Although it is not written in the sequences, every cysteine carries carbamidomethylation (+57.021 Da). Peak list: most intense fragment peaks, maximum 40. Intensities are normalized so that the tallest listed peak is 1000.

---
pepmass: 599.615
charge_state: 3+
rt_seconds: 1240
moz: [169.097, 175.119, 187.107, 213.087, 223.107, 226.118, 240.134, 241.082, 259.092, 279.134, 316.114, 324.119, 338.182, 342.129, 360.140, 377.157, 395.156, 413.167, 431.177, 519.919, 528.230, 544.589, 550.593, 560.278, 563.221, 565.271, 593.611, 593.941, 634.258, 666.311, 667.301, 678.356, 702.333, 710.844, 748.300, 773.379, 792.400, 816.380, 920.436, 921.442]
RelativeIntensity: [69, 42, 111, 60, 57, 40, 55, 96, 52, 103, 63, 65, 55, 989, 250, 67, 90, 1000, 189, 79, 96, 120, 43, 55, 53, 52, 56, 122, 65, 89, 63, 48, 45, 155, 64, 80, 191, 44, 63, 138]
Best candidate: (pyro)-QQHGEANKENIRQDF
ID confidence: confident
Molecular formula: C75H113N25O27; Matched intensity: 23%; Backbone bonds with an ion: 10 of 14; Source protein: Pre-mRNA-splicing factor SPF27 (BCAS2, O75934); Position in protein: 211-225; Precursor neutral mass: 1795.823 Da; Residues the ladder does not order: Q1-Q2, G4-E5, R12-D14
Matched peaks: 377.16 b3; 519.92 y13 3+; 563.22 b5; 565.27 y4; 593.61 precursor-H2O 3+; 593.94 precursor-NH3 3+; 634.26 b6; 678.36 y5; 702.33 y12-NH3 2+; 710.84 y12 2+; 748.30 b7; 792.40 y6; 816.38 b14 2+; 921.44 y7

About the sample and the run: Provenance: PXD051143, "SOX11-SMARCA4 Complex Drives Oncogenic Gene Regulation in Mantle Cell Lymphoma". Biological source: Homo sapiens. Conditions of this sample: strain: JVM2; material: nuclear protein extract; genotype: BioID2-SOX11 fusion; treatment: doxycycline 0.1 ug/mL and biotin 50 uM; time: 24 h; extract: streptavidin pull-down of biotinylated proteins. The digestion used trypsin. Setup: Orbitrap Fusion Lumos, HCD.